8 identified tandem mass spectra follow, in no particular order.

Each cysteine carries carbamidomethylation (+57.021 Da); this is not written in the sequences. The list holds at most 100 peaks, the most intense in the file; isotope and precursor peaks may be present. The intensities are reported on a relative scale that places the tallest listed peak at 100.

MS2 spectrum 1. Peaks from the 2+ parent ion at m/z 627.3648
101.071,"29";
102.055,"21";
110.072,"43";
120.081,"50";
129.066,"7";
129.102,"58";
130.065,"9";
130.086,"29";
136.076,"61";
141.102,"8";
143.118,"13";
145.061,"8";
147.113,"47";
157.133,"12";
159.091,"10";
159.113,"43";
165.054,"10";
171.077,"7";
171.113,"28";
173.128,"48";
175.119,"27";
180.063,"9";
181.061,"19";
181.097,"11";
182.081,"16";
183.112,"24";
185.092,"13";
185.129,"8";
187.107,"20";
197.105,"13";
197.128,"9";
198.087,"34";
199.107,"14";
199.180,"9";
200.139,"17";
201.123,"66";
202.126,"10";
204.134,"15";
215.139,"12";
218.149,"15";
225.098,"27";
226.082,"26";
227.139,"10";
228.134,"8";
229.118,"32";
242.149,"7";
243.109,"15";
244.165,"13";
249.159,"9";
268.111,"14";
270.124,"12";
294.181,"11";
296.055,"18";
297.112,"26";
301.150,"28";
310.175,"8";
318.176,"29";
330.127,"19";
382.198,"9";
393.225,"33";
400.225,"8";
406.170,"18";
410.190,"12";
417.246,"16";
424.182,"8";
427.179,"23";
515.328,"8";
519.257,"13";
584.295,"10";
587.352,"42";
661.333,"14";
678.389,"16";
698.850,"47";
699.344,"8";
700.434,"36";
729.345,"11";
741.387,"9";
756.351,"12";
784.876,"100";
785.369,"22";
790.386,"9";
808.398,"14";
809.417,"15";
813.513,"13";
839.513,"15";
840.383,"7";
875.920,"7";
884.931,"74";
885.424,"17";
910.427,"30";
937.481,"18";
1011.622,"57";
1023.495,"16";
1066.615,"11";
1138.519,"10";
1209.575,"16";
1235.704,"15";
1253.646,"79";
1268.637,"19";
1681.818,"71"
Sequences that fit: {"QNPTLLGIVNGK": 0.99}
From protein: 1-acyl-sn-glycerol-3-phosphate acyltransferase gamma isoform X1 (agpat3, A0AC58IBI8)
Species: Danio rerio
Precursor neutral mass: 1252.715 Da
Order not shown by the fragments: Q1-N2, P3-T4, G7-I8
Fragment assignments: 147.113 (y1), 204.134 (y2), 318.176 (y3), 417.246 (y4), 587.352 (y6), 294.181 (y6 2+), 700.434 (y7), 813.513 (y8), 1011.622 (y10), 243.109 (b2), 129.102 (y1-H2O), 130.086 (y1-NH3), 187.107 (y2-NH3), 301.150 (y3-NH3), 225.098 (b2-H2O), 226.082 (b2-NH3), 424.182 (b4-NH3), 101.071 (a1)

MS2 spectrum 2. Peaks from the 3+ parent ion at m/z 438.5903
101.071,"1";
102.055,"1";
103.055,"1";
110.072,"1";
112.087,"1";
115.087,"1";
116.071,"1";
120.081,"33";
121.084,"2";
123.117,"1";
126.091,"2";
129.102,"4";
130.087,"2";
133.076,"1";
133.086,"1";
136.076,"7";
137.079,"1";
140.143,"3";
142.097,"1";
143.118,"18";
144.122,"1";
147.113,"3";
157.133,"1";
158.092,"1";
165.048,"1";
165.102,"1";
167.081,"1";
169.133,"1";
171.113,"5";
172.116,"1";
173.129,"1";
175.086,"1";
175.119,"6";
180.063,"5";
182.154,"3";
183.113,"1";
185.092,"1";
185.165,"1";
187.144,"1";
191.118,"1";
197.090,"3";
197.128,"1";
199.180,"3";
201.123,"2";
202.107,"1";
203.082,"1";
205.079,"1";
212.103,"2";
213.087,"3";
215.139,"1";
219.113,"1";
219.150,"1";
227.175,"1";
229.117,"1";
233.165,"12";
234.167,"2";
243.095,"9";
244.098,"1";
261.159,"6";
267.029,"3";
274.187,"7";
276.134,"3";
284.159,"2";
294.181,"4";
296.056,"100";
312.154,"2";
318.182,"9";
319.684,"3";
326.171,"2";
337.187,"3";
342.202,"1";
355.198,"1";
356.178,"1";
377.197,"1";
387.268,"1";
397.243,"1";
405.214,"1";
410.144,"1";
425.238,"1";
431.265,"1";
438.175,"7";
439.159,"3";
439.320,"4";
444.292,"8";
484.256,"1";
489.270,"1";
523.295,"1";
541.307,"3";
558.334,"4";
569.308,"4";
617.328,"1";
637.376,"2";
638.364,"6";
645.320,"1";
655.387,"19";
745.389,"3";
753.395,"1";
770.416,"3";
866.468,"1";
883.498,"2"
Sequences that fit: {"GLFIIDPNGIVR": 0.99}
From protein: Thioredoxin-dependent peroxide reductase, mitochondrial (prdx3, Q5BJB9)
Species: Danio rerio
Precursor neutral mass: 1312.749 Da
Order not shown by the fragments: G1-L2
Fragment assignments: 175.119 (y1), 274.187 (y2), 387.268 (y3), 444.292 (y4), 558.334 (y5), 655.387 (y6), 770.416 (y7), 883.498 (y8), 171.113 (b2), 318.182 (b3), 431.265 (b4), 158.092 (y1-NH3), 541.307 (y5-NH3), 638.364 (y6-NH3), 319.684 (y6-NH3 2+), 753.395 (y7-NH3), 377.197 (y7-NH3 2+), 866.468 (y8-NH3), 143.118 (a2), 326.171 (internal IDP), 342.202 (internal IID), 489.270 (internal FIID), 112.087 (Imm-R-NH3), 120.081 (Imm-F), 121.084 (Imm-F M+1), 144.122 (a2 M+1), 172.116 (b2 M+1)

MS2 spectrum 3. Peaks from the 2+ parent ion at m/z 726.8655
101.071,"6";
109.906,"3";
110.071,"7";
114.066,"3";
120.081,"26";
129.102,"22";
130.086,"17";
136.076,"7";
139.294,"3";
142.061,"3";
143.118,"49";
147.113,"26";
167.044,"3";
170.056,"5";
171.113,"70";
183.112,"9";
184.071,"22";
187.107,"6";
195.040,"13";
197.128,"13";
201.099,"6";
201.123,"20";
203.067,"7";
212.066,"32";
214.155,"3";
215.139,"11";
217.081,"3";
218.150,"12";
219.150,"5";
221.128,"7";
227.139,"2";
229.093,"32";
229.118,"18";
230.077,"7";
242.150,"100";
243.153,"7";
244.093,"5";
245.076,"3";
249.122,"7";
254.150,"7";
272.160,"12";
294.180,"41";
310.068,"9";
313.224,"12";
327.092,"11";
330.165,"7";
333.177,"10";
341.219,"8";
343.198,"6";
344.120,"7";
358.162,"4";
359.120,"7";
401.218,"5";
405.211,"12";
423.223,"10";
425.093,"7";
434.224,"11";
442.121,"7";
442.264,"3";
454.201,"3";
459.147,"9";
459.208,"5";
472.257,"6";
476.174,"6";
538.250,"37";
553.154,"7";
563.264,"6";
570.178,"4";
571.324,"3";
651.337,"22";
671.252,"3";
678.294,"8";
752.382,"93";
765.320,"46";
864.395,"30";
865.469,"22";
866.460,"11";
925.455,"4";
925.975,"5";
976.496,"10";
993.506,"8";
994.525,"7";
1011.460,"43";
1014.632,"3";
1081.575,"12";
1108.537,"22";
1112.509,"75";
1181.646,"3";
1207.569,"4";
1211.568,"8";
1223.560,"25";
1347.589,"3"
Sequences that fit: {"GLAVTFVSDETDAK": 0.99}
From protein: RNA helicase (ddx39aa, A2AWA1)
Species: Danio rerio
Precursor neutral mass: 1451.716 Da
Order not shown by the fragments: G1-L2
Fragment assignments: 147.113 (y1), 218.150 (y2), 333.177 (y3), 434.224 (y4), 563.264 (y5), 678.294 (y6), 765.320 (y7), 864.395 (y8), 1011.460 (y9), 1112.509 (y10), 1211.568 (y11), 171.113 (b2), 242.150 (b3), 341.219 (b4), 442.264 (b5), 129.102 (y1-H2O), 130.086 (y1-NH3), 201.123 (y2-NH3), 571.324 (b6-H2O), 143.118 (a2), 214.155 (a3), 313.224 (a4), 187.107 (internal VS), 203.067 (internal SD), 217.081 (internal TD), 221.128 (internal TF-CO), 245.076 (internal DE), 249.122 (internal TF), 254.150 (internal AVT-H2O), 272.160 (internal AVT), 120.081 (Imm-F), 243.153 (b3 M+1)

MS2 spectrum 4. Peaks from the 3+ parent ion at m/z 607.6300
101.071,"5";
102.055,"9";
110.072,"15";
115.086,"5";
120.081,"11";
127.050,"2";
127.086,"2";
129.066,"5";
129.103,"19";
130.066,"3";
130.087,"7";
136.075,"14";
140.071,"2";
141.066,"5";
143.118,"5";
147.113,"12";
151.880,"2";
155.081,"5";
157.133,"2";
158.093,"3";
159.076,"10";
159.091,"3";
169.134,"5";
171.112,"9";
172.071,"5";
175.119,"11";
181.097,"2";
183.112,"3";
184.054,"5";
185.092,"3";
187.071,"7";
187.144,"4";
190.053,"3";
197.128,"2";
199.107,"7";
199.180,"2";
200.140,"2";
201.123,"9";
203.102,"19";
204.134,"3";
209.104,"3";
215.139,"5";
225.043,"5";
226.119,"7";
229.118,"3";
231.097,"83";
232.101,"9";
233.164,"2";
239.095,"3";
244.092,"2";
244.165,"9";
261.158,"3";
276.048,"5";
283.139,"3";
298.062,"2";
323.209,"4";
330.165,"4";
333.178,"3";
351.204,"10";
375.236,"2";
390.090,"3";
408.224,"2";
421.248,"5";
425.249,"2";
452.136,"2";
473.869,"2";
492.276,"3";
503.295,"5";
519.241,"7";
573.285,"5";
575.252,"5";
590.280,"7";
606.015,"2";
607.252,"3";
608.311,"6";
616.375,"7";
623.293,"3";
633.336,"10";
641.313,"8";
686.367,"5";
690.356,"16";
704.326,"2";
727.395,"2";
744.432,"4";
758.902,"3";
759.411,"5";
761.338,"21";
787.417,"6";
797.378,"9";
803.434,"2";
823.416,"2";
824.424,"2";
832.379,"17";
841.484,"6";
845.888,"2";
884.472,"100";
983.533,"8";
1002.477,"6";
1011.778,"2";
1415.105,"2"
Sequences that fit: {"GEPGPVGPQGLAGNAGEEGK": 0.90}
From protein: Collagen, type I, alpha 1b precursor (col1a1b, Q6PEI9)
Species: Danio rerio
Precursor neutral mass: 1819.868 Da
Order not shown by the fragments: G1-E2, P3-Q9, G10-L11, G16-E17
Fragment assignments: 147.113 (y1), 204.134 (y2), 333.178 (y3), 519.241 (y5), 590.280 (y6), 704.326 (y7), 761.338 (y8), 832.379 (y9), 1002.477 (y11), 187.071 (b2), 129.103 (y1-H2O), 130.087 (y1-NH3), 159.076 (a2), 101.071 (Imm-Q), 102.055 (Imm-E)

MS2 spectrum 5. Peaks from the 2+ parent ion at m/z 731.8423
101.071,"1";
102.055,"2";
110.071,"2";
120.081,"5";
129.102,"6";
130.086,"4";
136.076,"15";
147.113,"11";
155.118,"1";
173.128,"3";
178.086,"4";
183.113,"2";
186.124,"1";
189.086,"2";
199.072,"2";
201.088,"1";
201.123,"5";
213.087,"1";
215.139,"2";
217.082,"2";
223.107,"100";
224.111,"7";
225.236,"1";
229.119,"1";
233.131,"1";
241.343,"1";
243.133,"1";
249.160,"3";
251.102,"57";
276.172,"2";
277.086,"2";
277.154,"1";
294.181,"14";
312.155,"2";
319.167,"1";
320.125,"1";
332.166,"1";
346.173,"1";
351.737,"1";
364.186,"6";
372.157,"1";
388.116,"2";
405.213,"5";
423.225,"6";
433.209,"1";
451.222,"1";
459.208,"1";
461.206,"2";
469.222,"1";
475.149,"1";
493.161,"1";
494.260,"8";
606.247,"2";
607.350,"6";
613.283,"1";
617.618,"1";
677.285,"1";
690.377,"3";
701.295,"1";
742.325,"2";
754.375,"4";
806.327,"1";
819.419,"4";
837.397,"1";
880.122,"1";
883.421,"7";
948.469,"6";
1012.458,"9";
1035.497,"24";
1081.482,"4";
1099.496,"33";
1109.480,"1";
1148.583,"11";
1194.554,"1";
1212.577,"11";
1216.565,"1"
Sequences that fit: {"SYLSEEM[Oxidation]LAEFK": 0.99}
From protein: Troponin C, skeletal muscle (tnnc2.2, Q9I8U8)
Species: Danio rerio
Precursor neutral mass: 1461.670 Da
Order not shown by the fragments: S1-Y2
Fragment assignments: 147.113 (y1), 294.181 (y2), 423.225 (y3), 494.260 (y4), 607.350 (y5), 754.375 (y6), 883.421 (y7), 1012.458 (y8), 1099.496 (y9), 1212.577 (y10), 251.102 (b2), 364.186 (b3), 451.222 (b4), 129.102 (y1-H2O), 130.086 (y1-NH3), 276.172 (y2-H2O), 277.154 (y2-NH3), 405.213 (y3-H2O), 690.377 (y6-CH4SO), 819.419 (y7-CH4SO), 948.469 (y8-CH4SO), 1035.497 (y9-CH4SO), 1081.482 (y9-H2O), 1148.583 (y10-CH4SO), 346.173 (b3-H2O), 433.209 (b4-H2O), 223.107 (a2), 173.128 (internal LS-CO), 183.113 (internal LS-H2O), 189.086 (internal SE-CO), 199.072 (internal SE-H2O), 201.088 (internal AE), 201.123 (internal LS), 217.082 (internal SE), 277.086 (internal EM[Oxidation]), 332.166 (internal M[Oxidation]LA), 459.208 (internal LSEE), 461.206 (internal EM[Oxidation]LA), 493.161 (internal SEEM[Oxidation]), 102.055 (Imm-E), 120.081 (Imm-F), 136.076 (Imm-Y), 224.111 (a2 M+1)

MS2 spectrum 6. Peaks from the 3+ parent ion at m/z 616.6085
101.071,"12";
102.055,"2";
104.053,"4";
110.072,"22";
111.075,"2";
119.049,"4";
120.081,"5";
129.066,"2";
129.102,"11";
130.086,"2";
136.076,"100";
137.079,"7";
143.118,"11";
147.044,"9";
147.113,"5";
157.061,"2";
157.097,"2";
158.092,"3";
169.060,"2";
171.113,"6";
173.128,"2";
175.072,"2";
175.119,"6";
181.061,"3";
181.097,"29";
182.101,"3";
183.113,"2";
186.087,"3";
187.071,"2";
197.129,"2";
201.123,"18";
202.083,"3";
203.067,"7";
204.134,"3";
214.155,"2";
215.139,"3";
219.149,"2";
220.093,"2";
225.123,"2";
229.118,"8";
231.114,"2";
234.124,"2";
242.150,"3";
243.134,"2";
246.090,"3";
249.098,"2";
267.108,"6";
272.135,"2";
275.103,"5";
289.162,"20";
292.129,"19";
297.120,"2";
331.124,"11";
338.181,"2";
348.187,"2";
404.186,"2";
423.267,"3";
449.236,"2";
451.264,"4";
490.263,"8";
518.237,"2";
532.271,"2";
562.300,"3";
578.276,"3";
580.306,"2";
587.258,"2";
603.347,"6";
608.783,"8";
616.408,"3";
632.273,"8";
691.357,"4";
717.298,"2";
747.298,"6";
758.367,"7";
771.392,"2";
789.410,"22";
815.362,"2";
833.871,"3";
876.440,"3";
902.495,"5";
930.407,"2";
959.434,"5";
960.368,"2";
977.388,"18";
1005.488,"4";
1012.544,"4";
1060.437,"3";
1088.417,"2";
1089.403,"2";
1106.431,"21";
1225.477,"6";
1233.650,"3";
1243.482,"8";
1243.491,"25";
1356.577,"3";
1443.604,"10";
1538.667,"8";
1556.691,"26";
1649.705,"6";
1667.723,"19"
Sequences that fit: {"YQLSIHETEDNNDNR": 0.99}
From protein: Sodium/potassium-transporting ATPase subunit alpha (atp1a3b, Q4KMK4)
Species: Danio rerio
Precursor neutral mass: 1846.804 Da
Order not shown by the fragments: Y1-Q2, T8-E9
Fragment assignments: 175.119 (y1), 289.162 (y2), 404.186 (y3), 518.237 (y4), 632.273 (y5), 747.298 (y6), 977.388 (y8), 1106.431 (y9), 1243.491 (y10), 1356.577 (y11), 1443.604 (y12), 1556.691 (y13), 292.129 (b2), 608.783 (b10 2+), 158.092 (y1-NH3), 272.135 (y2-NH3), 960.368 (y8-NH3), 1088.417 (y9-H2O), 1089.403 (y9-NH3), 1225.477 (y10-H2O), 1538.667 (y13-H2O), 1667.723 (y14-NH3), 833.871 (y14-H2O 2+), 275.103 (b2-NH3), 173.128 (internal LS-CO), 183.113 (internal LS-H2O), 201.123 (internal LS), 214.155 (internal QL-CO), 242.150 (internal QL), 249.098 (internal HE-H2O), 267.108 (internal HE), 338.181 (internal SIH), 451.264 (internal LSIH), 101.071 (Imm-Q), 102.055 (Imm-E), 110.072 (Imm-H), 136.076 (Imm-Y), 111.075 (Imm-H M+1), 137.079 (Imm-Y M+1)

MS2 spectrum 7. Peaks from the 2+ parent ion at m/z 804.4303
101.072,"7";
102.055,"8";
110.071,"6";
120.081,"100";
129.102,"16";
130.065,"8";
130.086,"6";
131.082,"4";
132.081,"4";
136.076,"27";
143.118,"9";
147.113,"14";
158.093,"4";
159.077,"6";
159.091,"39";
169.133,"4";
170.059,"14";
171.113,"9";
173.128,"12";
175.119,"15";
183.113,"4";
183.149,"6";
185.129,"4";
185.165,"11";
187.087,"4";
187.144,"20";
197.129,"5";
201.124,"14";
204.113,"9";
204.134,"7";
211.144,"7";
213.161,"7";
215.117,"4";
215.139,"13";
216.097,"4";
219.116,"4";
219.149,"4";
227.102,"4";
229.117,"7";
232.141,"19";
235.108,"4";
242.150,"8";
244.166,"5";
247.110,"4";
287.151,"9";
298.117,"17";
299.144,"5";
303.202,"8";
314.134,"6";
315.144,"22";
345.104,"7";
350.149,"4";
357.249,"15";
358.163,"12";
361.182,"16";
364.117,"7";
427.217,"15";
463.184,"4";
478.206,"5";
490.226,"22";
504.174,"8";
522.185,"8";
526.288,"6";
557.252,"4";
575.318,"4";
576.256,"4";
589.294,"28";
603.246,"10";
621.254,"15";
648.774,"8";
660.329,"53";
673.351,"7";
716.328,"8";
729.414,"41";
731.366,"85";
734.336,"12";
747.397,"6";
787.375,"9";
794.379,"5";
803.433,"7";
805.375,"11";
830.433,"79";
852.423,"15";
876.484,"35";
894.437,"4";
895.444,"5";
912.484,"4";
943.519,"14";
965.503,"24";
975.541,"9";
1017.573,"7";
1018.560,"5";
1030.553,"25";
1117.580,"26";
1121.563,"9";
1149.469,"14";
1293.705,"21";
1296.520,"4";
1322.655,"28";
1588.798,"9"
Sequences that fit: {"WQYITLLDSMPLK": 0.90}
From protein: CXXC motif containing zinc binding protein (czib, B3DJJ8)
Species: Danio rerio
Precursor neutral mass: 1606.846 Da
Order not shown by the fragments: W1-Q2, T5-D8, S9-M10, P11-L12
Fragment assignments: 147.113 (y1), 357.249 (y3), 575.318 (y5), 1017.573 (y9), 1293.705 (y11), 315.144 (b2), 478.206 (b3), 129.102 (y1-H2O), 130.086 (y1-NH3), 298.117 (b2-NH3), 287.151 (a2), 101.072 (Imm-Q), 136.076 (Imm-Y), 159.091 (Imm-W)

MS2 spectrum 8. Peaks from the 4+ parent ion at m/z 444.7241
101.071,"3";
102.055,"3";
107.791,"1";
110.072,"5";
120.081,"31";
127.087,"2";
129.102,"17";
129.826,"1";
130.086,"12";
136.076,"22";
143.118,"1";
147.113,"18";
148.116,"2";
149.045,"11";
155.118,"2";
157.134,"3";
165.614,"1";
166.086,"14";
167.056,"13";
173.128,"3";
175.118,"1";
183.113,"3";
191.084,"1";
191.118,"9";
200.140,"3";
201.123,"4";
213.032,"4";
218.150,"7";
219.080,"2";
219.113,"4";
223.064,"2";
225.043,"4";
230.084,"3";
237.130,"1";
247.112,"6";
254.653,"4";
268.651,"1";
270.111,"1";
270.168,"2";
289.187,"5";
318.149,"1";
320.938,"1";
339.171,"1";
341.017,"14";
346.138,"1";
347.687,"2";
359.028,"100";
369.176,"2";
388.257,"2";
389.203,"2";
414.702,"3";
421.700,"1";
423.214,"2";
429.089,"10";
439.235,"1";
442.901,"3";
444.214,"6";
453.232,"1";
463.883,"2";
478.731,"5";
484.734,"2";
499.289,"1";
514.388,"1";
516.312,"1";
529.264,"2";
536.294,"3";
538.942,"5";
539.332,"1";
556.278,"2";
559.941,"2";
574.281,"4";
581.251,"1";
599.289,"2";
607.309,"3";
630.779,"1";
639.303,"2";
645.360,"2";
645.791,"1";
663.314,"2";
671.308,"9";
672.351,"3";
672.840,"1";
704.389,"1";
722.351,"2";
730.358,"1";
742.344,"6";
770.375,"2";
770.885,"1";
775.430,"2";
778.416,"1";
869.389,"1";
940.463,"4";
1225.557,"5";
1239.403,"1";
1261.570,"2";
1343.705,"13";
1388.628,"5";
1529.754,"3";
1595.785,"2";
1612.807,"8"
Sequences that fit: {"VM[Oxidation]ADIREHYEQVAAK": 0.99}
From protein: Keratin 91 (krt91, Q6DHB6)
Species: Danio rerio
Precursor neutral mass: 1774.867 Da
Order not shown by the fragments: V1-M2, I5-H8
Fragment assignments: 147.113 (y1), 218.150 (y2), 289.187 (y3), 388.257 (y4), 516.312 (y5), 645.360 (y6), 1343.705 (y11), 672.351 (y11 2+), 1529.754 (y13), 247.112 (b2), 318.149 (b3), 484.734 (b8 2+), 630.779 (b10 2+), 1388.628 (b11), 129.102 (y1-H2O), 130.086 (y1-NH3), 200.140 (y2-H2O), 201.123 (y2-NH3), 499.289 (y5-NH3), 607.309 (y10-NH3 2+), 1612.807 (y14-CH4SO), 183.113 (b2-CH4SO), 369.176 (b4-CH4SO), 219.113 (a2), 536.294 (internal IREH), 101.071 (Imm-Q), 102.055 (Imm-E), 110.072 (Imm-H), 136.076 (Imm-Y), 148.116 (y1 M+1)

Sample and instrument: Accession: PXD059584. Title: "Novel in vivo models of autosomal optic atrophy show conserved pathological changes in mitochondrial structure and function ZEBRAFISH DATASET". Taxon: Danio rerio. Digested with trypsin. MS/MS acquired on Q Exactive. Peaks come from MaxQuant's processed lists, in which most multiply charged fragments are given as 1+.